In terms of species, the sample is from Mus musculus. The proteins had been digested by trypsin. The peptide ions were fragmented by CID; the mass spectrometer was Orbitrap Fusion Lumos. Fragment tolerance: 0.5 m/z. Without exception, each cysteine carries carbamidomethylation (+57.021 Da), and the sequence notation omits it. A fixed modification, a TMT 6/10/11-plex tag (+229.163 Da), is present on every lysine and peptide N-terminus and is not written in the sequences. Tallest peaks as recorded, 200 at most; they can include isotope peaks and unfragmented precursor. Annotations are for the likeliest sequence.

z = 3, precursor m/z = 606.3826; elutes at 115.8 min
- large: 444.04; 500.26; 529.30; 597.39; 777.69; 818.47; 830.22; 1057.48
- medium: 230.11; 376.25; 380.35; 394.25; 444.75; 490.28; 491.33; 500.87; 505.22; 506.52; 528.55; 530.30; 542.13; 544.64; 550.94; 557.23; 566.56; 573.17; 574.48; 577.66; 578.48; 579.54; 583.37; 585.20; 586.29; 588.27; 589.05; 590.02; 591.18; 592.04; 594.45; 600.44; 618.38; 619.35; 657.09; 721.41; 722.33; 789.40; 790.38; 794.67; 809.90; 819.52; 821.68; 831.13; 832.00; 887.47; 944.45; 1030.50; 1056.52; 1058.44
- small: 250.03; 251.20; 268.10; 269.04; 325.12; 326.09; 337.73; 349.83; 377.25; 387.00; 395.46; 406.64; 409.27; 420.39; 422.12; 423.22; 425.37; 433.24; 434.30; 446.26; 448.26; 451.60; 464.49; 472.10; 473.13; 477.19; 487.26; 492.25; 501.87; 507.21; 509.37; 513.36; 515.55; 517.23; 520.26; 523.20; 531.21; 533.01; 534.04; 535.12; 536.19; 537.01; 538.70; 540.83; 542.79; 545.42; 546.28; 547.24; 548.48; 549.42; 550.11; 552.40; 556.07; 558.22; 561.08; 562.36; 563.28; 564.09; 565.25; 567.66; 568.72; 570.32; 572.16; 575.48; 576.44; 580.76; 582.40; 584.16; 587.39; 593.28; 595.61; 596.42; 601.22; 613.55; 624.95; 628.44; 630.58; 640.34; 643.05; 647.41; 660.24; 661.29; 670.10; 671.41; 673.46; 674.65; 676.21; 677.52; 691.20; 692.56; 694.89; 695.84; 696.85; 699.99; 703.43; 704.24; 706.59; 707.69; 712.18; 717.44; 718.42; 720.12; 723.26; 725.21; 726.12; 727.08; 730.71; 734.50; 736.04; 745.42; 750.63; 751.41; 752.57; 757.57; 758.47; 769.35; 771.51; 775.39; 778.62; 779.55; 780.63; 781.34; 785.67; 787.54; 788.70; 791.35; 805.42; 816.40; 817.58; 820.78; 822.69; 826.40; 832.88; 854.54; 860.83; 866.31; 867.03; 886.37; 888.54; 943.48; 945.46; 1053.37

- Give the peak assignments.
  376.25 -> y1, 377.25 -> y1 iso1, 394.25 -> b3^2, 500.26 -> b5^2, 505.22 -> y2, 550.94 -> b6^2, 618.38 -> y3, 657.09 -> b8^2, 717.44 -> y4, 718.42 -> y4 iso1, 721.41 -> b9^2, 787.54 -> b3, 818.47 -> y5, 819.52 -> y5 iso1, 1030.50 -> y7

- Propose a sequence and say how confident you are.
  SKLPDTVLEK
Match confidence: very strong
Next best: none

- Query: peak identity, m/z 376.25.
  The peak at m/z 376.25 is assigned to y1, which represents the last residue (K), charge 1+.

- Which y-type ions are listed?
  y1, y2, y3, y4, y5 and y7.